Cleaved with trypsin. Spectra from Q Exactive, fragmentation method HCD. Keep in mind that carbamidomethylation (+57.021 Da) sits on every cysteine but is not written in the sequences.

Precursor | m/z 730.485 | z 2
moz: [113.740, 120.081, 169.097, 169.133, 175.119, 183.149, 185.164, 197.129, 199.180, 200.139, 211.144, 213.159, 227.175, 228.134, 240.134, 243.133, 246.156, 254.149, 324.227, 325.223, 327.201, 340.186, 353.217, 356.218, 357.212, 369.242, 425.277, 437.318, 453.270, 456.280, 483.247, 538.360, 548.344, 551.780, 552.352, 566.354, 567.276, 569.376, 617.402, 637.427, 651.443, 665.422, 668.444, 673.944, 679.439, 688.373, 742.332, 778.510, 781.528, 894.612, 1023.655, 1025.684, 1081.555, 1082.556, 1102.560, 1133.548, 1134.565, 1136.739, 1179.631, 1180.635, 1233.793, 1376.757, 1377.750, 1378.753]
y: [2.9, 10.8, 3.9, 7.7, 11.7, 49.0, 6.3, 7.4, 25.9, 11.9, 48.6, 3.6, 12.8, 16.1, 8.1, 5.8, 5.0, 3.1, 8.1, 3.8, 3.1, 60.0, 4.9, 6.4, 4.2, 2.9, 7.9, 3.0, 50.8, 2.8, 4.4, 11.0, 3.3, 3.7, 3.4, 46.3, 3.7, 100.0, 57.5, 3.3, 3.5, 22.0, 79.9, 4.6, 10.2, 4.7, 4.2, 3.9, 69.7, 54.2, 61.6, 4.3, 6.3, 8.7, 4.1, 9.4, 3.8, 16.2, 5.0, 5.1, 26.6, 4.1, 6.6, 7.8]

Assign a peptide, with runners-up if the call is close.
LLPLELLVPLIAR
Probability: 0.99
Runners-up: nothing close

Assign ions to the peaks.
169.133  internal VP-CO
175.119  y1
183.149  internal LP-CO
185.164  internal LV-CO
197.129  internal VP
199.180  a2
211.144  internal LP
213.159  internal LV
227.175  b2
243.133  internal LE
246.156  y2
324.227  b3
340.186  internal PLE
356.218  internal LEL
453.270  internal LPLE
538.360  a5
548.344  b5-H2O
552.352  y5-NH3
566.354  b5
569.376  y5
617.402  y11(2+)
651.443  a6
665.422  y12-NH3(2+)
668.444  y6
673.944  y12(2+)
679.439  b6
781.528  y7
894.612  y8
1023.655  y9
1136.739  y10
1233.793  y11

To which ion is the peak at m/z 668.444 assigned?
m/z 668.444 represents y6, namely the last 6 residues (VPLIAR), charge 1+.

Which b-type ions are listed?
b2, b3, b5 and b6.